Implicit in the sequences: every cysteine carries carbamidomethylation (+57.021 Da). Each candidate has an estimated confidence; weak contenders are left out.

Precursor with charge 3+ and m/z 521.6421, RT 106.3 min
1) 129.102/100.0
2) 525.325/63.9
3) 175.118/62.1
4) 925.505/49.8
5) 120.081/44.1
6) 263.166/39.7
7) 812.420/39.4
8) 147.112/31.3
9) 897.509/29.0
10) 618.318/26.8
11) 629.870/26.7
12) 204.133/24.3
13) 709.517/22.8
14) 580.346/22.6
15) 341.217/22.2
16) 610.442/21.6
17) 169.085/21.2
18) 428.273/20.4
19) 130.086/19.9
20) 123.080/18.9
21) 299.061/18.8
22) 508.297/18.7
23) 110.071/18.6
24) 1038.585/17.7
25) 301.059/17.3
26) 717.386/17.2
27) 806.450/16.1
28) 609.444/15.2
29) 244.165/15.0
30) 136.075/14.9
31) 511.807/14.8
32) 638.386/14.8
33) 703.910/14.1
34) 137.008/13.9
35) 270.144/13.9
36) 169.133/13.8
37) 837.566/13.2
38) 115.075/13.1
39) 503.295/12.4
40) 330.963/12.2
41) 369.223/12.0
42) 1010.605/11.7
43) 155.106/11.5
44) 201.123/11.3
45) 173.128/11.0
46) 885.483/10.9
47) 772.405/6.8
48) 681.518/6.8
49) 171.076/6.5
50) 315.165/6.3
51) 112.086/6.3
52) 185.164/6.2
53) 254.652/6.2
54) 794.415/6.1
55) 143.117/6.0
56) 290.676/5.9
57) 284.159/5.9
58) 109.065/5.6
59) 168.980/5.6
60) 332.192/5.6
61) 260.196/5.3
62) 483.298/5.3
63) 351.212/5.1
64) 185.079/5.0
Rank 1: SSLPRPSSILPPRR
Reliability: 99%
Modifications: none | Formula: C68H119N23O19 | Error: -0.5 ppm | Matched intensity: 38% | Precursor neutral mass: 1561.904 Da | Residues the ladder does not order: S1-L3, P4-R5, P6-S8, P12-R13
Identified fragments:
* 525.325 = y4
* 175.118 = y1
* 925.505 = b9
* 263.166 = y4++
* 812.420 = b8
* 897.509 = a9
* 629.870 = y11-NH3++
* 428.273 = y3
* 508.297 = y4-NH3
* 1038.585 = b10
* 511.807 = y9++
* 638.386 = y11++
* 270.144 = b3-H2O
* 503.295 = y9-NH3++
* 112.086 = imm. R-NH3
* 254.652 = y4-NH3++
* 794.415 = b8-H2O
* 351.212 = internal PRP

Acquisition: The study covers Macaca mulatta and Rattus norvegicus. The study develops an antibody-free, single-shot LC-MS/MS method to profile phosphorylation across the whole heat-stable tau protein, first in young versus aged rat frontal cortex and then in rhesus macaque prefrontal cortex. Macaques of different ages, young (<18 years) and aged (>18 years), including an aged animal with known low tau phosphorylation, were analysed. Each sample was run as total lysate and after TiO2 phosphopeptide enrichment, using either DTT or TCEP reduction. Sample conditions: material: dorsolateral prefrontal cortex; time: 15.5 years of age; age group: young; extract: heat-stable fraction, total lysate (unenriched). Digestion was done with trypsin. MS used: Q Exactive.